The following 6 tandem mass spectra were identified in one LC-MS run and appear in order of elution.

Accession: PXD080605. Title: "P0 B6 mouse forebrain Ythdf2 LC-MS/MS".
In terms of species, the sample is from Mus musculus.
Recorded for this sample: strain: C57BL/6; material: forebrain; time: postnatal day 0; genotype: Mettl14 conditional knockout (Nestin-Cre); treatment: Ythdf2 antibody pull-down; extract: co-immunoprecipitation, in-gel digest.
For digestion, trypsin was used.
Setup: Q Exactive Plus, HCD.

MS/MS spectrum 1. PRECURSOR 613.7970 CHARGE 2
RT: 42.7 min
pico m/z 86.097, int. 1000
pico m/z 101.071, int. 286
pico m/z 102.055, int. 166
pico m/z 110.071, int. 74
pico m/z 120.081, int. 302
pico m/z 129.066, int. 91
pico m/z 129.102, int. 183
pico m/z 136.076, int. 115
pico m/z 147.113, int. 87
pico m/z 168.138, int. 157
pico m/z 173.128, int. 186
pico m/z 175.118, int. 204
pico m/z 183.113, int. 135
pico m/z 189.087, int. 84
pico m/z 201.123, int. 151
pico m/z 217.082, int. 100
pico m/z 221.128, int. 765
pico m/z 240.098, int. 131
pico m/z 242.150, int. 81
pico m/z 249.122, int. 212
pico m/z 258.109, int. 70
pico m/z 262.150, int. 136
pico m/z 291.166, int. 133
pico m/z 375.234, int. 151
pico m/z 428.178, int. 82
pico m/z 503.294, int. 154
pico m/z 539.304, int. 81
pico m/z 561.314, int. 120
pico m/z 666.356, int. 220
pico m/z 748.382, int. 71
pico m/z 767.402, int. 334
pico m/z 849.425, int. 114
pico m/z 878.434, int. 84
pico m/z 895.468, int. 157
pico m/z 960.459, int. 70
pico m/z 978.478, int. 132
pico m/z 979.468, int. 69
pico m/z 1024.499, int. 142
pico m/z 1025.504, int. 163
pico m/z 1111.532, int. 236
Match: TFETSQLESGK (very strong)
Calculated monoisotopic mass: 1225.5826 Da
Peak identities:
pico m/z 86.097, int. 1000 (imm L/I)
pico m/z 101.071, int. 286 (imm Q)
pico m/z 102.055, int. 166 (imm E)
pico m/z 110.071, int. 74 (unknown)
pico m/z 120.081, int. 302 (imm F)
pico m/z 129.066, int. 91 (unknown)
pico m/z 129.102, int. 183 (y1-H2O)
pico m/z 136.076, int. 115 (unknown)
pico m/z 147.113, int. 87 (y1)
pico m/z 168.138, int. 157 (unknown)
pico m/z 173.128, int. 186 (unknown)
pico m/z 175.118, int. 204 (unknown)
pico m/z 183.113, int. 135 (unknown)
pico m/z 189.087, int. 84 (unknown)
pico m/z 201.123, int. 151 (unknown)
pico m/z 217.082, int. 100 (unknown)
pico m/z 221.128, int. 765 (a2)
pico m/z 240.098, int. 131 (unknown)
pico m/z 242.150, int. 81 (unknown)
pico m/z 249.122, int. 212 (b2)
pico m/z 258.109, int. 70 (unknown)
pico m/z 262.150, int. 136 (unknown)
pico m/z 291.166, int. 133 (y3)
pico m/z 375.234, int. 151 (unknown)
pico m/z 428.178, int. 82 (unknown)
pico m/z 503.294, int. 154 (unknown)
pico m/z 539.304, int. 81 (unknown)
pico m/z 561.314, int. 120 (unknown)
pico m/z 666.356, int. 220 (unknown)
pico m/z 748.382, int. 71 (y7)
pico m/z 767.402, int. 334 (unknown)
pico m/z 849.425, int. 114 (y8)
pico m/z 878.434, int. 84 (unknown)
pico m/z 895.468, int. 157 (unknown)
pico m/z 960.459, int. 70 (y9-H2O)
pico m/z 978.478, int. 132 (y9)
pico m/z 979.468, int. 69 (unknown)
pico m/z 1024.499, int. 142 (unknown)
pico m/z 1025.504, int. 163 (unknown)
pico m/z 1111.532, int. 236 (unknown)
Likely also present: ISEQTYQLSR, 2+, precursor 612.81. Ions: y1 175.118, b2 201.123, y2 262.150, y3 375.234, y4 503.294, y5 666.356, y6 767.402, y7 895.468, y8 1024.499, y9 1111.532

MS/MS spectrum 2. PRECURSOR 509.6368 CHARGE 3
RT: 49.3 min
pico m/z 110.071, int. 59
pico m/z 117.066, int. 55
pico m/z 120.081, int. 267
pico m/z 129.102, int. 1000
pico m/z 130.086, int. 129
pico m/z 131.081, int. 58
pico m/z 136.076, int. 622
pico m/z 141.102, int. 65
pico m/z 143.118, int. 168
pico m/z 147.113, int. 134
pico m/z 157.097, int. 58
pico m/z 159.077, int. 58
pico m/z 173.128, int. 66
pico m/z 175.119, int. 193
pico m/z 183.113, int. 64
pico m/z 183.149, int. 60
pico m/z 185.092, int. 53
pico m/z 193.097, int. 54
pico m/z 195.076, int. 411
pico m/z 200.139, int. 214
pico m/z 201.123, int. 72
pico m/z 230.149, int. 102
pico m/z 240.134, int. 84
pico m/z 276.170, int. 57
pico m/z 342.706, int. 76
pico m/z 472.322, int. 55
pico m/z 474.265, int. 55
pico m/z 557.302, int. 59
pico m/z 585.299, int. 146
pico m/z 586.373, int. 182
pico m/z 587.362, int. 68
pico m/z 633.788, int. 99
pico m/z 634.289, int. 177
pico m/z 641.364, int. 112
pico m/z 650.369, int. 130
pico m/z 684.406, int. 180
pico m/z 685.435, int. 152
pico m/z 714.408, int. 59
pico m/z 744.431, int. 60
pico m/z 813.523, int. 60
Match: VKEDLEKVNAILR (very strong)
Calculated monoisotopic mass: 1525.8828 Da
Peak identities:
pico m/z 110.071, int. 59 (unknown)
pico m/z 117.066, int. 55 (unknown)
pico m/z 120.081, int. 267 (unknown)
pico m/z 129.102, int. 1000 (unknown)
pico m/z 130.086, int. 129 (unknown)
pico m/z 131.081, int. 58 (unknown)
pico m/z 136.076, int. 622 (unknown)
pico m/z 141.102, int. 65 (unknown)
pico m/z 143.118, int. 168 (unknown)
pico m/z 147.113, int. 134 (unknown)
pico m/z 157.097, int. 58 (unknown)
pico m/z 159.077, int. 58 (unknown)
pico m/z 173.128, int. 66 (unknown)
pico m/z 175.119, int. 193 (y1)
pico m/z 183.113, int. 64 (unknown)
pico m/z 183.149, int. 60 (unknown)
pico m/z 185.092, int. 53 (unknown)
pico m/z 193.097, int. 54 (unknown)
pico m/z 195.076, int. 411 (unknown)
pico m/z 200.139, int. 214 (unknown)
pico m/z 201.123, int. 72 (unknown)
pico m/z 230.149, int. 102 (unknown)
pico m/z 240.134, int. 84 (unknown)
pico m/z 276.170, int. 57 (unknown)
pico m/z 342.706, int. 76 (unknown)
pico m/z 472.322, int. 55 (y4)
pico m/z 474.265, int. 55 (unknown)
pico m/z 557.302, int. 59 (unknown)
pico m/z 585.299, int. 146 (unknown)
pico m/z 586.373, int. 182 (y5)
pico m/z 587.362, int. 68 (unknown)
pico m/z 633.788, int. 99 (unknown)
pico m/z 634.289, int. 177 (unknown)
pico m/z 641.364, int. 112 (y11-H2O^2)
pico m/z 650.369, int. 130 (y11^2)
pico m/z 684.406, int. 180 (unknown)
pico m/z 685.435, int. 152 (y6)
pico m/z 714.408, int. 59 (y12^2)
pico m/z 744.431, int. 60 (unknown)
pico m/z 813.523, int. 60 (y7)

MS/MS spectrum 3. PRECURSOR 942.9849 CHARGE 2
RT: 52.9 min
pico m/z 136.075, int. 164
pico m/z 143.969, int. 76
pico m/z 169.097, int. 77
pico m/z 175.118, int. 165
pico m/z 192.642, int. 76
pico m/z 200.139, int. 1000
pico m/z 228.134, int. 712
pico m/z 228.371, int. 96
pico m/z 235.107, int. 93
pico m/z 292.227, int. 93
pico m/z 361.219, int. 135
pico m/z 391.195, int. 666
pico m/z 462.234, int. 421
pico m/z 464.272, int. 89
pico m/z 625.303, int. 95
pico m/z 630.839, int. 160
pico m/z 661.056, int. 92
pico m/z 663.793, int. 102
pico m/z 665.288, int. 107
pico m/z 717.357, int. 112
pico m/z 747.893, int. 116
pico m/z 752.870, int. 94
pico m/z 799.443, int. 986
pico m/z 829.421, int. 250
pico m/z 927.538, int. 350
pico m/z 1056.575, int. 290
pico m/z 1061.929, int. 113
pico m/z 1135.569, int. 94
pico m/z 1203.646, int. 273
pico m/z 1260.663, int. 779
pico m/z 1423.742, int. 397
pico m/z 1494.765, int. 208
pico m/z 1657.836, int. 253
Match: LNYAENLLRHKENDR (strong)
Calculated monoisotopic mass: 1883.9602 Da
Peak identities:
pico m/z 136.075, int. 164 (imm Y)
pico m/z 143.969, int. 76 (unknown)
pico m/z 169.097, int. 77 (unknown)
pico m/z 175.118, int. 165 (y1)
pico m/z 192.642, int. 76 (unknown)
pico m/z 200.139, int. 1000 (a2)
pico m/z 228.134, int. 712 (b2)
pico m/z 228.371, int. 96 (unknown)
pico m/z 235.107, int. 93 (internal-YA)
pico m/z 292.227, int. 93 (unknown)
pico m/z 361.219, int. 135 (unknown)
pico m/z 391.195, int. 666 (b3)
pico m/z 462.234, int. 421 (b4)
pico m/z 464.272, int. 89 (unknown)
pico m/z 625.303, int. 95 (unknown)
pico m/z 630.839, int. 160 (unknown)
pico m/z 661.056, int. 92 (unknown)
pico m/z 663.793, int. 102 (unknown)
pico m/z 665.288, int. 107 (unknown)
pico m/z 717.357, int. 112 (unknown)
pico m/z 747.893, int. 116 (y12^2)
pico m/z 752.870, int. 94 (unknown)
pico m/z 799.443, int. 986 (unknown)
pico m/z 829.421, int. 250 (y13^2)
pico m/z 927.538, int. 350 (unknown)
pico m/z 1056.575, int. 290 (unknown)
pico m/z 1061.929, int. 113 (unknown)
pico m/z 1135.569, int. 94 (unknown)
pico m/z 1203.646, int. 273 (unknown)
pico m/z 1260.663, int. 779 (unknown)
pico m/z 1423.742, int. 397 (y11)
pico m/z 1494.765, int. 208 (y12)
pico m/z 1657.836, int. 253 (y13)

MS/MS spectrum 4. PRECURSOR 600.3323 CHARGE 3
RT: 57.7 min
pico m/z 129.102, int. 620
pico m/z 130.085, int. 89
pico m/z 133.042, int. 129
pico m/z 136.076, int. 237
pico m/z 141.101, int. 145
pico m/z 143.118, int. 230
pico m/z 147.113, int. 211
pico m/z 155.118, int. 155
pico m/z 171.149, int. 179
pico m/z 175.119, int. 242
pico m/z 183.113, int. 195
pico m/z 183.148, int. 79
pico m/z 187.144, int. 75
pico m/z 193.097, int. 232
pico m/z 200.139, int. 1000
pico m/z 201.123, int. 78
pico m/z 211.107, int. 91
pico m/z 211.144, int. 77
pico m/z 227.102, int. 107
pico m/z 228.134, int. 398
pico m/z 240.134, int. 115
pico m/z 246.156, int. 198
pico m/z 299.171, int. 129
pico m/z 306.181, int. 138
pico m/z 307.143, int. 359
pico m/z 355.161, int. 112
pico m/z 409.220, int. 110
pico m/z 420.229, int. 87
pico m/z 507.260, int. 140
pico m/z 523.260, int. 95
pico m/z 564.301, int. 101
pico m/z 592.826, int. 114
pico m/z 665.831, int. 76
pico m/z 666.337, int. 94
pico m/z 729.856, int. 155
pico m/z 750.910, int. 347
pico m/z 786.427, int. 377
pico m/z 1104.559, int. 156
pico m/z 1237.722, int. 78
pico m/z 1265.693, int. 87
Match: NIAPNISRAEIISLC[Carbamidomethyl]K (strong)
Calculated monoisotopic mass: 1797.9771 Da
Peak identities:
pico m/z 129.102, int. 620 (y1-H2O)
pico m/z 130.085, int. 89 (y1-NH3)
pico m/z 133.042, int. 129 (imm C(cam))
pico m/z 136.076, int. 237 (unknown)
pico m/z 141.101, int. 145 (unknown)
pico m/z 143.118, int. 230 (unknown)
pico m/z 147.113, int. 211 (y1)
pico m/z 155.118, int. 155 (unknown)
pico m/z 171.149, int. 179 (unknown)
pico m/z 175.119, int. 242 (unknown)
pico m/z 183.113, int. 195 (internal-IS-H2O)
pico m/z 183.148, int. 79 (unknown)
pico m/z 187.144, int. 75 (unknown)
pico m/z 193.097, int. 232 (unknown)
pico m/z 200.139, int. 1000 (a2)
pico m/z 201.123, int. 78 (internal-IS)
pico m/z 211.107, int. 91 (b2-NH3)
pico m/z 211.144, int. 77 (unknown)
pico m/z 227.102, int. 107 (unknown)
pico m/z 228.134, int. 398 (b2)
pico m/z 240.134, int. 115 (unknown)
pico m/z 246.156, int. 198 (unknown)
pico m/z 299.171, int. 129 (b3)
pico m/z 306.181, int. 138 (unknown)
pico m/z 307.143, int. 359 (y2)
pico m/z 355.161, int. 112 (unknown)
pico m/z 409.220, int. 110 (unknown)
pico m/z 420.229, int. 87 (y3)
pico m/z 507.260, int. 140 (y4)
pico m/z 523.260, int. 95 (unknown)
pico m/z 564.301, int. 101 (unknown)
pico m/z 592.826, int. 114 (unknown)
pico m/z 665.831, int. 76 (unknown)
pico m/z 666.337, int. 94 (unknown)
pico m/z 729.856, int. 155 (unknown)
pico m/z 750.910, int. 347 (y13^2)
pico m/z 786.427, int. 377 (y14^2)
pico m/z 1104.559, int. 156 (unknown)
pico m/z 1237.722, int. 78 (unknown)
pico m/z 1265.693, int. 87 (unknown)

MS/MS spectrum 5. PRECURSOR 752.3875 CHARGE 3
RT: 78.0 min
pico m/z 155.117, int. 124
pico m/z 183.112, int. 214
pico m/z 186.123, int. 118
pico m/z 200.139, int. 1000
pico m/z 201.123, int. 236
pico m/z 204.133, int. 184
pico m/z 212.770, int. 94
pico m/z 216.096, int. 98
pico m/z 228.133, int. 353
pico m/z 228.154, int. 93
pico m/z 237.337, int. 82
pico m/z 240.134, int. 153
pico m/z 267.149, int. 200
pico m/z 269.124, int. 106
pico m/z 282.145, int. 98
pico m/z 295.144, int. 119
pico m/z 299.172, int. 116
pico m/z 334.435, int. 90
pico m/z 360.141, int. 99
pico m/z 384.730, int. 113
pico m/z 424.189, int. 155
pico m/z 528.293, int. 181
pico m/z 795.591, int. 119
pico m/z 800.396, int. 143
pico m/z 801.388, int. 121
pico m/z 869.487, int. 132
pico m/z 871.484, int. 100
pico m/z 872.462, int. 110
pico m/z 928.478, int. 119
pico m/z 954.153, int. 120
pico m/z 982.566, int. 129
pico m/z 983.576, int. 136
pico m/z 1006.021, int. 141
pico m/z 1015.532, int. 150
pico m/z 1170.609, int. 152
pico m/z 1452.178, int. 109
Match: NLANTVTEEILEKSFSQFGK (strong)
Calculated monoisotopic mass: 2254.1481 Da
Peak identities:
pico m/z 155.117, int. 124 (unknown)
pico m/z 183.112, int. 214 (internal-TV-H2O)
pico m/z 186.123, int. 118 (y2-H2O)
pico m/z 200.139, int. 1000 (a2)
pico m/z 201.123, int. 236 (internal-TV)
pico m/z 204.133, int. 184 (y2)
pico m/z 212.770, int. 94 (unknown)
pico m/z 216.096, int. 98 (internal-NT)
pico m/z 228.133, int. 353 (b2)
pico m/z 228.154, int. 93 (unknown)
pico m/z 237.337, int. 82 (unknown)
pico m/z 240.134, int. 153 (y4^2)
pico m/z 267.149, int. 200 (unknown)
pico m/z 269.124, int. 106 (unknown)
pico m/z 282.145, int. 98 (b3-NH3)
pico m/z 295.144, int. 119 (unknown)
pico m/z 299.172, int. 116 (b3)
pico m/z 334.435, int. 90 (unknown)
pico m/z 360.141, int. 99 (internal-TEE)
pico m/z 384.730, int. 113 (unknown)
pico m/z 424.189, int. 155 (unknown)
pico m/z 528.293, int. 181 (unknown)
pico m/z 795.591, int. 119 (unknown)
pico m/z 800.396, int. 143 (y7)
pico m/z 801.388, int. 121 (unknown)
pico m/z 869.487, int. 132 (unknown)
pico m/z 871.484, int. 100 (unknown)
pico m/z 872.462, int. 110 (unknown)
pico m/z 928.478, int. 119 (y8)
pico m/z 954.153, int. 120 (unknown)
pico m/z 982.566, int. 129 (unknown)
pico m/z 983.576, int. 136 (unknown)
pico m/z 1006.021, int. 141 (y18-NH3^2)
pico m/z 1015.532, int. 150 (unknown)
pico m/z 1170.609, int. 152 (y10)
pico m/z 1452.178, int. 109 (unknown)

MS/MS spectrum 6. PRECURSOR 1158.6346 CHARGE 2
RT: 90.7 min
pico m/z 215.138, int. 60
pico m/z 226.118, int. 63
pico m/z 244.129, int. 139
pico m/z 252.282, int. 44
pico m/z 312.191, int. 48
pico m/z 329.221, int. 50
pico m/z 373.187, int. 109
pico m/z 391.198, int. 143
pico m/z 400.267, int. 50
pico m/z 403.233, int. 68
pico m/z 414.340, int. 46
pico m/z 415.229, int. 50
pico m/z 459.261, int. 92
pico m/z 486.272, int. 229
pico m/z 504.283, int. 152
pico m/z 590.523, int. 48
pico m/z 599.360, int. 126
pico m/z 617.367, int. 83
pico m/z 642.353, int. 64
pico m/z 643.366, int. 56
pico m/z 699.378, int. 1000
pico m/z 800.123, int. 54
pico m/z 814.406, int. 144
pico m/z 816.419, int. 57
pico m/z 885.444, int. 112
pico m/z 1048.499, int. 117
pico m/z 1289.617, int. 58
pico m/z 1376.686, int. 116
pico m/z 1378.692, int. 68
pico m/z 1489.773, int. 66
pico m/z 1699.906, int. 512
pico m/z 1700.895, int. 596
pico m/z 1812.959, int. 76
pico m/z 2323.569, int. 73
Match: TAAFLLPILSQIYADGPGEALR (very strong)
Calculated monoisotopic mass: 2315.2525 Da
Peak identities:
pico m/z 215.138, int. 60 (unknown)
pico m/z 226.118, int. 63 (b3-H2O)
pico m/z 244.129, int. 139 (b3)
pico m/z 252.282, int. 44 (unknown)
pico m/z 312.191, int. 48 (unknown)
pico m/z 329.221, int. 50 (unknown)
pico m/z 373.187, int. 109 (b4-H2O)
pico m/z 391.198, int. 143 (b4)
pico m/z 400.267, int. 50 (unknown)
pico m/z 403.233, int. 68 (internal-AAFL)
pico m/z 414.340, int. 46 (unknown)
pico m/z 415.229, int. 50 (unknown)
pico m/z 459.261, int. 92 (unknown)
pico m/z 486.272, int. 229 (b5-H2O)
pico m/z 504.283, int. 152 (b5)
pico m/z 590.523, int. 48 (unknown)
pico m/z 599.360, int. 126 (b6-H2O)
pico m/z 617.367, int. 83 (b6)
pico m/z 642.353, int. 64 (y6)
pico m/z 643.366, int. 56 (unknown)
pico m/z 699.378, int. 1000 (y7)
pico m/z 800.123, int. 54 (unknown)
pico m/z 814.406, int. 144 (y8)
pico m/z 816.419, int. 57 (unknown)
pico m/z 885.444, int. 112 (y9)
pico m/z 1048.499, int. 117 (y10)
pico m/z 1289.617, int. 58 (unknown)
pico m/z 1376.686, int. 116 (y13)
pico m/z 1378.692, int. 68 (unknown)
pico m/z 1489.773, int. 66 (y14)
pico m/z 1699.906, int. 512 (y16)
pico m/z 1700.895, int. 596 (unknown)
pico m/z 1812.959, int. 76 (unknown)
pico m/z 2323.569, int. 73 (unknown)